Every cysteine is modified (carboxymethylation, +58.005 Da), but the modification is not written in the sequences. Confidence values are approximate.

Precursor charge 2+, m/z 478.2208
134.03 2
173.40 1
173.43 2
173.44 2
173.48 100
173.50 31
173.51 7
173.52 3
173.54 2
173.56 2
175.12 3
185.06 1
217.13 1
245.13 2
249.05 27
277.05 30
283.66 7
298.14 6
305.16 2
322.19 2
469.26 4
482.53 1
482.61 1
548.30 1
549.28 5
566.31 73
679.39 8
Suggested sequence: DCIPFFR [firm]
Theoretical neutral mass: 954.4269 Da; Explained intensity: 51%; Bonds covered: 5 of 6; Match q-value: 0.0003; Order not shown by the fragments: D1-C2
Annotated peaks:
566.31: y4
277.05: b2
249.05: a2
679.39: y5
283.66: y4^2
549.28: y4-NH3
469.26: y3
175.12: y1
245.13: int(PF)
322.19: y2
305.16: y2-NH3
217.13: int(PF-CO)
548.30: y4-H2O

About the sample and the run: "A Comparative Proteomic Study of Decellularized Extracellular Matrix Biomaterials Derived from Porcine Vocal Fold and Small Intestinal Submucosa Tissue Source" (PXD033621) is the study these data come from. The origin of the sample is Sus scrofa. Sample details: material: small intestinal submucosa; treatment: decellularized (commercial). Enzymatic digestion was performed using trypsin. Acquisition instrument: Orbitrap Fusion.